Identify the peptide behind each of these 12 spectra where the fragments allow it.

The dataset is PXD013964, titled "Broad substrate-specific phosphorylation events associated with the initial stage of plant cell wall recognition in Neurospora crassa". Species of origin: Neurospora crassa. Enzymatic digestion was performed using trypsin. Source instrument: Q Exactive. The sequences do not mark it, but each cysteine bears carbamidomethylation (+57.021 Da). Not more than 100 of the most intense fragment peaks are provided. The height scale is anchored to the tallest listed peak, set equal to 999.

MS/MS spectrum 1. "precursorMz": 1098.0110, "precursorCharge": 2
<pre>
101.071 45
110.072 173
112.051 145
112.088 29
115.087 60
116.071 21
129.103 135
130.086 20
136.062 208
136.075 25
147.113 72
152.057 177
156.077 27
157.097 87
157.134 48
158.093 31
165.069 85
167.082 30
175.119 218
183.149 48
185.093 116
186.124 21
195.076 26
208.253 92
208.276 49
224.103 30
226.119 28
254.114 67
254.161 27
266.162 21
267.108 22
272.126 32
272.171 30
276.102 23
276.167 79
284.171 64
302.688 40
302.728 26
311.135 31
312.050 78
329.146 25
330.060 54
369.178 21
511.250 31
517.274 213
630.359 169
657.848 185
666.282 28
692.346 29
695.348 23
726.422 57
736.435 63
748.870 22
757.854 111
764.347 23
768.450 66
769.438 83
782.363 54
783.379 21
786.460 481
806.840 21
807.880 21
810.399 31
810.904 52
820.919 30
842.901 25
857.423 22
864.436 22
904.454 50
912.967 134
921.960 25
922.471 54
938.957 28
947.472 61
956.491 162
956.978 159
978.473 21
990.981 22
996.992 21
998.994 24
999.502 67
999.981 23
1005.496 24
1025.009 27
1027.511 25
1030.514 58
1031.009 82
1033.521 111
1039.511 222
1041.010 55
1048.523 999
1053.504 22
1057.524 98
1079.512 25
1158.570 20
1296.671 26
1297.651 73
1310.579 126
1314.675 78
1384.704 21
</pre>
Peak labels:
mz,ion
112.09,immonium R-NH3
157.10,a(2)+
158.09,y(1)-NH3+
167.08,b(2)-H2O+
175.12,y(1)+
185.09,b(2)+
254.11,b(3)-H2O+
254.16,int(RP)
272.13,b(3)+
329.15,int(SPSG)
369.18,b(4)+
517.27,y(5)+
657.85,y(13)++
692.35,y(14)-H3PO4++
695.35,b(8)-H2O+
768.45,y(7)-H2O+
769.44,y(7)-NH3+
782.36,b(9)-H3PO4+
786.46,y(7)+
820.92,y(17)-H3PO4++
864.44,y(18)-H3PO4++
912.97,y(19)-H3PO4++
956.49,y(20)-H3PO4++
1048.52,parent-H3PO4++
1053.50,b(12)-H3PO4+
1296.67,y(13)-H2O+
1297.65,y(13)-NH3+
1310.58,b(15)-H3PO4+
1314.68,y(13)+
Sequence: SPSPSGSLS(ph)PSSAADLRPSSAR at M+1
Match probability: 80%
Next best: SPSPSGS(ph)LSPSSAADLRPSSAR at M+1 5%
Positional isomers that this scan does not fully resolve.
Protein: C2H2 type zinc finger domain-containing protein (NCU07952, Q7S932)
Organism: Neurospora crassa

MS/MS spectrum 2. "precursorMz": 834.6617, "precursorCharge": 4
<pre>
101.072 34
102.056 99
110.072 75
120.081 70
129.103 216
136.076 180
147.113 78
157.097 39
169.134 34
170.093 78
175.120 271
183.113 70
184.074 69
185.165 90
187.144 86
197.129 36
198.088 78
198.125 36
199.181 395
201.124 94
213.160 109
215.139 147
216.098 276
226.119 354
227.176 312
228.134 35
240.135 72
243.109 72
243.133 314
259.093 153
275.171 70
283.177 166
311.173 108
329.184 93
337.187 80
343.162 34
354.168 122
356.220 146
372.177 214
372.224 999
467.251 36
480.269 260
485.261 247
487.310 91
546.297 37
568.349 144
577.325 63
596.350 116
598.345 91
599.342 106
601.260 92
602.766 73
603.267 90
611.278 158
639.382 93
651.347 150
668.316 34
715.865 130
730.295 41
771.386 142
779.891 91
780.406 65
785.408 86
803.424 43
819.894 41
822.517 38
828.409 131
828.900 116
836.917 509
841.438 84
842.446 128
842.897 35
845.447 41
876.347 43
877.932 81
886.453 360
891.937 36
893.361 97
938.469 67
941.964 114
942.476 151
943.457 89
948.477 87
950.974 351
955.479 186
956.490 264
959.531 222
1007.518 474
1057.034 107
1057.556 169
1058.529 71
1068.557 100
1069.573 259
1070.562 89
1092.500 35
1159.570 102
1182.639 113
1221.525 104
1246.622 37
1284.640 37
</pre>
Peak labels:
mz,ion
101.07,immonium Q
102.06,immonium E
136.08,immonium Y
175.12,y(1)+
198.09,b(3)-H2O+
216.10,b(3)+
311.17,b(4)-H2O+
329.18,b(4)+
343.16,int(NEV)
354.17,int(LEE-H2O)
372.18,int(LEE)
480.27,y(8)++
487.31,y(4)+
598.35,y(5)-H2O+
602.77,b(11)-NH3++
603.27,b(11)-NH3++ iso1
611.28,b(11)++
651.35,y(11)++
715.87,y(12)++
771.39,y(13)-NH3++
779.89,y(13)++
828.41,y(14)-NH3++
836.92,y(14)++
877.93,y(15)-NH3++
886.45,y(15)++
941.96,y(16)-H2O++
942.48,y(16)-NH3++
943.46,b(17)-H2O++
950.97,y(16)++
959.53,y(8)+
1007.52,y(17)++
1057.03,y(18)++
1092.50,b(10)+
1221.53,b(11)+
1284.64,y(11)-NH3+
Sequence: GGTLYEKNDNEVLEVNQENLDTLEEGVRR at M+2
Match probability: 99%
Next best: none close
Modifications: none
Theoretical neutral mass: 3332.6121 Da
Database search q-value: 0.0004
Protein: Isoflavone reductase (NCU07167, Q1K5W9)
Organism: Neurospora crassa
Stretches of unproven order: G1-T3, Y5-N10, N19-D21, T22-E25, G26-R28

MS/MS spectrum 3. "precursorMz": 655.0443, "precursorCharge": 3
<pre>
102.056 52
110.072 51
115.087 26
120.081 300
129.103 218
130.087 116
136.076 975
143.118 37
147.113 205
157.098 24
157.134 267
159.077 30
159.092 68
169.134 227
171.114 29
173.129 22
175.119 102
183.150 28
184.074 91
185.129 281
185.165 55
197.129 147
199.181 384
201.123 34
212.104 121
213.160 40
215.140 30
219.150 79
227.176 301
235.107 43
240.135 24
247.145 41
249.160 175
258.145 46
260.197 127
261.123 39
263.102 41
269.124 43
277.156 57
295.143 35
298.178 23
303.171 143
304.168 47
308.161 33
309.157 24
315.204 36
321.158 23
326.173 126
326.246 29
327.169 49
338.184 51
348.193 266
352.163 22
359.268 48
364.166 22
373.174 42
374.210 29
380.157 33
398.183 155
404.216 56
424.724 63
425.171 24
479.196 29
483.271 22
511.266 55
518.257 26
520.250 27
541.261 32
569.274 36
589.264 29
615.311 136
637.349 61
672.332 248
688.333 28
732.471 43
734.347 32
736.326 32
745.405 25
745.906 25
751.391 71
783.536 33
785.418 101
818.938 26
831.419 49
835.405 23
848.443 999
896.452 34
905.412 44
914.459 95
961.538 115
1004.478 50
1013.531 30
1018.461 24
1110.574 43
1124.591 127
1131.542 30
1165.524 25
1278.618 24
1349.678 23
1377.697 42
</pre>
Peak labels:
mz,ion
120.08,immonium F
129.10,y(1)-H2O+
130.09,y(1)-NH3+
136.08,immonium Y
147.11,y(1)+
199.18,a(2)+
227.18,b(2)+
260.20,y(2)+
304.17,int(VFG)
326.25,b(3)+
359.27,y(3)+
373.17,int(GIDS)
374.21,int(PYL)
732.47,y(6)+
745.41,y(13)++
745.91,y(13)++ iso1
818.94,y(14)++
Sequence: ILVFGIDSNRDPYLVLK at M+1
Match probability: 85%
Next best: none close
Modifications: none
Theoretical neutral mass: 1961.0986 Da
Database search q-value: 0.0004
Protein: DNA damage-binding protein 1 (dim-8, Q7S9R0)
Organism: Neurospora crassa
Stretches of unproven order: G5-D11, P12-L14

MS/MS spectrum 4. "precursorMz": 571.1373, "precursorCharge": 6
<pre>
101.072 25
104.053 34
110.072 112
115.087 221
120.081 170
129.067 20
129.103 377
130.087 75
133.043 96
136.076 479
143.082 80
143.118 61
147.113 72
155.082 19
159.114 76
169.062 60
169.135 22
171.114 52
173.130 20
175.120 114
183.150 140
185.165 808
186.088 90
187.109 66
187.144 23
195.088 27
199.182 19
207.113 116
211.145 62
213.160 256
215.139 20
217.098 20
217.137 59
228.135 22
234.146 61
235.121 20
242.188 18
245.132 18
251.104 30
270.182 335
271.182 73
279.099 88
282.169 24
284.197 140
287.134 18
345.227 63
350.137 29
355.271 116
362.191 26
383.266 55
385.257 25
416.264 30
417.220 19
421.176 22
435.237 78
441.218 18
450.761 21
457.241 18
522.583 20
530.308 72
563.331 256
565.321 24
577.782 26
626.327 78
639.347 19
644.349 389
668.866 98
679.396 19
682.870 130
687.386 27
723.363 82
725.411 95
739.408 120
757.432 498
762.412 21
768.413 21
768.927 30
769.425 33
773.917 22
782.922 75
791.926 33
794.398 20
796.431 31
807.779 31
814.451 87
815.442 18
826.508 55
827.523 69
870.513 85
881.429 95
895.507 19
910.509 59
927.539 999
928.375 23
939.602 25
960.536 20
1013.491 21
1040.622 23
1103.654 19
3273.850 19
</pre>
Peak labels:
mz,ion
104.05,immonium M
110.07,immonium H
115.09,a(2)+
120.08,immonium F
129.10,y(1)-H2O+
130.09,y(1)-NH3+
133.04,immonium C(cam)
136.08,immonium Y
143.08,b(2)+
147.11,y(1)+
282.17,y(4)++
421.18,b(4)+
441.22,y(7)++
563.33,y(4)+
577.78,y(10)++
723.36,y(5)+
794.40,y(6)+
881.43,y(7)+
Sequence: AAYDVTLKPHHSFLIKPIFSAAMSACPYRK at M+2
Match probability: 90%
Next best: none close
Modifications: only the fixed ones
Theoretical neutral mass: 3418.7682 Da
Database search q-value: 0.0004
Protein: Glycolipid transfer protein HET-C2 (NCU07947, Q7S937)
Organism: Neurospora crassa
Stretches of unproven order: Y3-D4, V5-S20, A21-M23, P27-R29

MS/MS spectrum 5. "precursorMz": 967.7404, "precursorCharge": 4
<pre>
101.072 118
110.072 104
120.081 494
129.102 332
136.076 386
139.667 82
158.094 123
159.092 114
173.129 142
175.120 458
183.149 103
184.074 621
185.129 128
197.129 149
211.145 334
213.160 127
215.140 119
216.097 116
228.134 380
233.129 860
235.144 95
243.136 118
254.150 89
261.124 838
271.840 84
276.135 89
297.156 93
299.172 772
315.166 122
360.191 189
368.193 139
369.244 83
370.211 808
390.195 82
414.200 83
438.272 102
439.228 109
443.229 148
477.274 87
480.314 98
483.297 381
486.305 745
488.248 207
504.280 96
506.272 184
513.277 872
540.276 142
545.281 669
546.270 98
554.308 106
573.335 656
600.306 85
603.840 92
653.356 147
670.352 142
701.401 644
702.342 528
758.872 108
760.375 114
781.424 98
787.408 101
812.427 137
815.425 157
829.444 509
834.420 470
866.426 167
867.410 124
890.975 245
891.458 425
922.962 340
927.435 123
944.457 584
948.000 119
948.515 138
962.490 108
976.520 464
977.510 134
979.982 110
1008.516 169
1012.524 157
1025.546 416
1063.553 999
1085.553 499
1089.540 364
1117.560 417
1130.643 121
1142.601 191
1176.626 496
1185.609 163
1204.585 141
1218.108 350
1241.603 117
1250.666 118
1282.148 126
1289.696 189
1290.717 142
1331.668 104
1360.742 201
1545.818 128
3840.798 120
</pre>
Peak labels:
mz,ion
101.07,immonium Q
120.08,immonium F
136.08,immonium Y
158.09,y(1)-NH3+
175.12,y(1)+
297.16,int(TNV-H2O)
315.17,int(TNV)
360.19,int(PYV)
506.27,y(4)+
513.28,y(9)-CH4SO++
545.28,y(9)++
702.34,b(7)+
758.87,y(13)++
760.38,b(14)++
815.43,b(8)+
834.42,y(15)-CH4SO++
866.43,y(15)++
922.96,y(16)++
927.44,b(9)-NH3+
944.46,b(9)+
1025.55,y(9)-CH4SO+
1089.54,y(9)+
1117.56,y(19)++
1204.59,b(11)+
1282.15,y(22)++
1331.67,b(24)++
Sequence: GSDKTNVLEPYVQ(deam)SIFELLNTIAQDPNRSEALM(ox)R at M+2
Match probability: 85%
Next best: none close
Modifications: deamidation on Q13 and oxidation on M33
Theoretical neutral mass: 3864.9204 Da
Protein: Importin-95 (NCU02011, Q7SFM1)
Organism: Neurospora crassa
Stretches of unproven order: G1-V7, P10-Y11, Q13-S14, F16-L18, N20-T21, I22-Q24, P26-E30, A31-M33

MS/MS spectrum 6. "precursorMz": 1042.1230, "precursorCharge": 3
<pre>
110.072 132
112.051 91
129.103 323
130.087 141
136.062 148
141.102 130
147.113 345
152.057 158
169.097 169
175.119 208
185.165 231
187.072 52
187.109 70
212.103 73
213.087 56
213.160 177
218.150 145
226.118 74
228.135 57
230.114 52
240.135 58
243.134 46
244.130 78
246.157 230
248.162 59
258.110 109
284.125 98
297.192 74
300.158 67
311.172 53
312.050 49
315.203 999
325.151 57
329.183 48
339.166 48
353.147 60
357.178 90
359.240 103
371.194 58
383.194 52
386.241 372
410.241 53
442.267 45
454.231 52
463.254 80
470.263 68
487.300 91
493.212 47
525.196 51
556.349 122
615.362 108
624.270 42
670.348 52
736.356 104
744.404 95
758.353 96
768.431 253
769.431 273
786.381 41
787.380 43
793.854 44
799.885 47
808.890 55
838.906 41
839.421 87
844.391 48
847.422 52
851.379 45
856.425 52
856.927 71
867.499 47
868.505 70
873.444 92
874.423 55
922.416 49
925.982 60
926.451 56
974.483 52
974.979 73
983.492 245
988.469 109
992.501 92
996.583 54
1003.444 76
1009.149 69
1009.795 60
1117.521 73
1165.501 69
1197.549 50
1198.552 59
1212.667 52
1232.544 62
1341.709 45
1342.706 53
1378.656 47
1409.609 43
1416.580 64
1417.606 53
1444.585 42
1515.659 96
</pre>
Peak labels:
mz,ion
110.07,immonium H
129.10,y(1)-H2O+
130.09,y(1)-NH3+
147.11,y(1)+
248.16,y(2)+
463.25,y(4)+
736.36,y(7)+
808.89,b(16)-H3PO4++
851.38,y(8)+
922.42,y(9)+
1165.50,y(11)+
1378.66,b(14)-H3PO4+
Sequence: VPS(ph)RVPSSVGEEGDHTMINEADGSESQTK at M+1
Match probability: 35%
Next best: VPSRVPS(ph)SVGEEGDHTMINEADGSESQTK at M+1 30%; VPSRVPSS(ph)VGEEGDHTMINEADGSESQTK at M+1 20%
Positional isomers that this scan does not fully resolve.
Protein: ATP-dependent bile acid permease (NCU03591, Q7S770)
Organism: Neurospora crassa

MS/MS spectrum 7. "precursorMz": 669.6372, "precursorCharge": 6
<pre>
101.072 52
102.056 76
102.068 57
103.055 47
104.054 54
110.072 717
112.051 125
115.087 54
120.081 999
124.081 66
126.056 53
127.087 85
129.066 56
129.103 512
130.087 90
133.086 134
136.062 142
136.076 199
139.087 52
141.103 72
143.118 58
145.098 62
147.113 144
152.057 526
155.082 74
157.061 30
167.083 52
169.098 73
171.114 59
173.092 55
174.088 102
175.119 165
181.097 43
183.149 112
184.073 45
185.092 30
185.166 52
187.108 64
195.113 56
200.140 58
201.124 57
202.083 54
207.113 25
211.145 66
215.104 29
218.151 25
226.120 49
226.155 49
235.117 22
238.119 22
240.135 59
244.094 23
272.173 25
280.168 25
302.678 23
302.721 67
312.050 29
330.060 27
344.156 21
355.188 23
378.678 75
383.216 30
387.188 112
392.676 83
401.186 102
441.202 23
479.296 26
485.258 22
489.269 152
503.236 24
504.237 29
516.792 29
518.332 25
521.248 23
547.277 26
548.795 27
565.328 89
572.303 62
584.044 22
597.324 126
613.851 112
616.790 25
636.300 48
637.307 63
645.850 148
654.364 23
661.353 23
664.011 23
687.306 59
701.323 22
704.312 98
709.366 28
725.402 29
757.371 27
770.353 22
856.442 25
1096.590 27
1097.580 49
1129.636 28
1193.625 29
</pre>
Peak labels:
mz,ion
104.05,immonium M
110.07,immonium H
129.10,y(1)-H2O+
130.09,y(1)-NH3+
136.08,immonium Y
147.11,y(1)+
174.09,a(2)+
184.07,b(2)-H2O+
200.14,y(2)-H2O+
201.12,y(2)-NH3+
202.08,b(2)+
218.15,y(2)+
226.12,int(PAG)
355.19,y(7)-CH4SO++
378.68,y(7)-NH3++
387.19,y(7)++
401.19,b(7)-H3PO4++
489.27,y(5)+
503.24,b(4)-H2O+
504.24,b(4)-H2O+ iso1
518.33,int(PPPLI)
521.25,b(4)+
548.80,y(10)++
565.33,y(11)-CH4SO++
572.30,y(6)-CH4SO+
597.32,y(11)++
613.85,y(12)-CH4SO++
636.30,y(6)+
637.31,y(6)+ iso1
645.85,y(12)++
704.31,b(6)-H3PO4+
709.37,y(7)-CH4SO+
1096.59,y(10)+
1129.64,y(11)-CH4SO+
1193.63,y(11)+
Sequence: NSYRNS(ph)PPAGPTS(ph)PLDTHHHDAAHPPPLIHM(ox)PSSAK at M+2
Match probability: 70%
Next best: NSYRNS(ph)PPAGPTSPLDT(ph)HHHDAAHPPPLIHM(ox)PSSAK at M+2 10%; NSYRNS(ph)PPAGPT(ph)SPLDTHHHDAAHPPPLIHM(ox)PSSAK at M+2 10%
Positional isomers that this scan does not fully resolve.
Protein: Glc8 protein (NCU08859, V5ILS5)
Organism: Neurospora crassa

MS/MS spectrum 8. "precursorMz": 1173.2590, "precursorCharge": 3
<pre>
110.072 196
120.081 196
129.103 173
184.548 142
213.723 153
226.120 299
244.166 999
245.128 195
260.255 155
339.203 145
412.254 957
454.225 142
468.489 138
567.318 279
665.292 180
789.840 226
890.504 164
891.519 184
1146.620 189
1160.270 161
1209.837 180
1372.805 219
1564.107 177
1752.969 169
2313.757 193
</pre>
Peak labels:
mz,ion
110.07,immonium H
120.08,immonium F
129.10,y(1)-H2O+
226.12,int(PAG)
244.17,y(2)+
245.13,b(2)+
339.20,int(PAGI)
412.25,y(4)+
665.29,b(6)+
890.50,y(8)+
1146.62,y(10)+
1372.81,y(12)+
1752.97,y(16)-H2O+
Sequence: FPFASDQLGDDAENAPAGILDLLQQIVHEPAPK at M+1
Match probability: 55%
Next best: none close

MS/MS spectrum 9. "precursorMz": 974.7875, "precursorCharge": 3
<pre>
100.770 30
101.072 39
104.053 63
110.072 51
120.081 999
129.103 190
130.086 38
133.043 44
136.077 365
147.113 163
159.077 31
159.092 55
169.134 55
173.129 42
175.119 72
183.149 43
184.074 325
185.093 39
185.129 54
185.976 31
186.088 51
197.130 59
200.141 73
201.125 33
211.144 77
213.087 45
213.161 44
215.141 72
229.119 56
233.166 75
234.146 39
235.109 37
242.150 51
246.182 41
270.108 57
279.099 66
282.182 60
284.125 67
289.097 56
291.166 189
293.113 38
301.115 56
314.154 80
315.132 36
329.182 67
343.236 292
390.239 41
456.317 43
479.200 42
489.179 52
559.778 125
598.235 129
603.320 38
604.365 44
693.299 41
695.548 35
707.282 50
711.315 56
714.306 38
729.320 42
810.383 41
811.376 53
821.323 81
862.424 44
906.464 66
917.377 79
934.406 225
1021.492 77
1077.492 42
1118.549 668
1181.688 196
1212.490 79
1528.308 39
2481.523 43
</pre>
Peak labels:
mz,ion
101.07,immonium Q
104.05,immonium M
120.08,immonium F
129.10,y(1)-H2O+
130.09,y(1)-NH3+
133.04,immonium C(cam)
136.08,immonium Y
147.11,y(1)+
173.13,int(SL-CO)
183.15,int(LP-CO)
185.09,int(PD-CO)
186.09,int(AN)
201.13,int(SL)
211.14,int(LP)
213.09,int(PD)
213.16,int(LV)
234.15,y(2)+
270.11,int(PDG)
279.10,int(YD)
289.10,int(CQ)
291.17,y(3)+
315.13,int(EAN)
329.18,int(NTL)
390.24,y(4)+
489.18,int(ACQE)
559.78,y(11)++
604.37,y(6)+
707.28,b(6)+
821.32,b(7)+
906.46,y(9)+
917.38,b(8)-NH3+
934.41,b(8)+
1021.49,y(10)+
1118.55,y(11)+
1212.49,b(10)+
Sequence: FACQEANIYDFIMSLPDGMNTLVGSK at M+1
Match probability: 90%
Next best: none close
Modifications: only the fixed ones
Theoretical neutral mass: 2920.3445 Da
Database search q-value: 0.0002
Protein: Multidrug resistance protein MDR (NCU07546, Q7RVS1)
Organism: Neurospora crassa
Stretches of unproven order: F1-A6, Y9-D10, F11-L15, G18-N20, T21-L22

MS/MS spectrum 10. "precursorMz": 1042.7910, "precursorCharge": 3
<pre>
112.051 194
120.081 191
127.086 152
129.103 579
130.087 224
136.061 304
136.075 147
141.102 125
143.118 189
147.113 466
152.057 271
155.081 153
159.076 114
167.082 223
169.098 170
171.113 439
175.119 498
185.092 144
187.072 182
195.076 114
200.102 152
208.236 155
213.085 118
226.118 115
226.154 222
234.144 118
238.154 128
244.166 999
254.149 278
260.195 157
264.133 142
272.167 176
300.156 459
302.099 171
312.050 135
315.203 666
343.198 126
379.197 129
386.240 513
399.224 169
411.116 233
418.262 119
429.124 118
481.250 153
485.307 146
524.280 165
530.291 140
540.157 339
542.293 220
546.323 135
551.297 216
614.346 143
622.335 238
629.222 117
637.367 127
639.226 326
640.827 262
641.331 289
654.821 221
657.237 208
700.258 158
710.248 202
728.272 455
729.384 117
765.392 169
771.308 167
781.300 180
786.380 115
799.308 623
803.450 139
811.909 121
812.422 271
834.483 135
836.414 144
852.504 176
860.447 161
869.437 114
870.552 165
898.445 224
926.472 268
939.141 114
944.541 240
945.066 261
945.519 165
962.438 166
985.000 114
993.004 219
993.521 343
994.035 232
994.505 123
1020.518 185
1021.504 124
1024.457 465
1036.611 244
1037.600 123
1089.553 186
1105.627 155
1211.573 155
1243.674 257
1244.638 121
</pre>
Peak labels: no assignments
Sequence: no confident match

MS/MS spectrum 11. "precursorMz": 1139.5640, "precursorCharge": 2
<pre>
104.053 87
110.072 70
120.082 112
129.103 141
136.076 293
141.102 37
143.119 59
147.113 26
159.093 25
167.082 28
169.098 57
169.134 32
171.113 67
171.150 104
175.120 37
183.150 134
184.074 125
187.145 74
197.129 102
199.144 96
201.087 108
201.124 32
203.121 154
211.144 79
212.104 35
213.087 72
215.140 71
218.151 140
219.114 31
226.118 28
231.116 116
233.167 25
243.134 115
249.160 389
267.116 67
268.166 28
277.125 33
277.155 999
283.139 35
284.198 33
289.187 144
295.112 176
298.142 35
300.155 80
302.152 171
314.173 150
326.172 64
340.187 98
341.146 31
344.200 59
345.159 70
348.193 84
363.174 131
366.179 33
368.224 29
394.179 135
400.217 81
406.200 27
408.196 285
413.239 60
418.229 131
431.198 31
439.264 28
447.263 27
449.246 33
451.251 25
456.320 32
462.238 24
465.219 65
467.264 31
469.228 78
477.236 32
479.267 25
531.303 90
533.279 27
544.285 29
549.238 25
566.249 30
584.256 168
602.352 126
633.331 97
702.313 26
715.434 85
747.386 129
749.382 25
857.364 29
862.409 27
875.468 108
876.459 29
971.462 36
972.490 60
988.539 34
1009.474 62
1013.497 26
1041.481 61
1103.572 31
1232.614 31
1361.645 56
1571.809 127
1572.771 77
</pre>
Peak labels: no assignments
Sequence: no confident match

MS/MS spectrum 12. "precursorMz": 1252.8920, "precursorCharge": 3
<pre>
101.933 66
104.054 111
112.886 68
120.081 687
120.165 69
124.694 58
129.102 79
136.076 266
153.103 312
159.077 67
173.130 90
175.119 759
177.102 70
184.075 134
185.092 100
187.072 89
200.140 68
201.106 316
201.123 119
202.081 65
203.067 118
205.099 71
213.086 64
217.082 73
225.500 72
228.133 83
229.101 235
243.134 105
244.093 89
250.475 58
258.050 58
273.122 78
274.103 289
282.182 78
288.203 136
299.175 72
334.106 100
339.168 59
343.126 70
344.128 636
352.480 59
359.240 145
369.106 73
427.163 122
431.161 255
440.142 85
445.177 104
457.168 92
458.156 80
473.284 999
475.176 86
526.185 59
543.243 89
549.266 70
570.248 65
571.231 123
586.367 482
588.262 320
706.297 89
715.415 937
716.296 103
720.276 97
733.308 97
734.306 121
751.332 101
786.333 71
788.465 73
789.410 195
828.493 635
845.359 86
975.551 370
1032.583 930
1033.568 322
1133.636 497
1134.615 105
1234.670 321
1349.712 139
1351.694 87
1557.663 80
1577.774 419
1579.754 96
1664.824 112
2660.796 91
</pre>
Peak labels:
mz,ion
104.05,immonium M
120.08,immonium F
136.08,immonium Y
159.08,int(AS)
173.13,int(SL-CO)
175.12,y(1)+
177.10,int(GF-CO)
185.09,int(SP)
187.07,int(DA)
200.14,int(NL-CO)
201.11,int(PM-CO)
201.12,int(SL)
202.08,int(SN)
203.07,b(2)+
205.10,int(GF)
217.08,int(SE)
228.13,int(NL)
229.10,int(PM)
243.13,int(LE)
274.10,b(3)+
288.20,y(2)+
334.11,int(SMD)
343.13,b(4)-H2O+
344.13,int(PMD)
359.24,y(3)+
431.16,int(SPMD)
445.18,int(PMDT)
457.17,b(5)-H2O+
458.16,b(5)-NH3+
473.28,y(4)+
475.18,b(5)+
570.25,b(6)-H2O+
571.23,b(6)-NH3+
586.37,y(5)+
588.26,b(6)+
715.42,y(6)+
733.31,b(7)-H2O+
734.31,b(7)-NH3+
751.33,b(7)+
789.41,y(14)++
828.49,y(7)+
975.55,y(8)+
1032.58,y(9)+
1133.64,y(10)+
1234.67,y(11)+
1349.71,y(12)+
1577.77,y(14)+
1664.82,y(15)+
Sequence: SDASNLYSEADASMDSLEGFSPMDTTGFIEINAIR at M+2
Match probability: 99%
Next best: none close
Modifications: none
Theoretical neutral mass: 3753.6662 Da
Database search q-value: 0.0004
Protein: Argininosuccinate synthase (arg-1, V5IPG7)
Organism: Neurospora crassa
Stretches of unproven order: S1-D2, S4-N5, S8-F20, P22-M23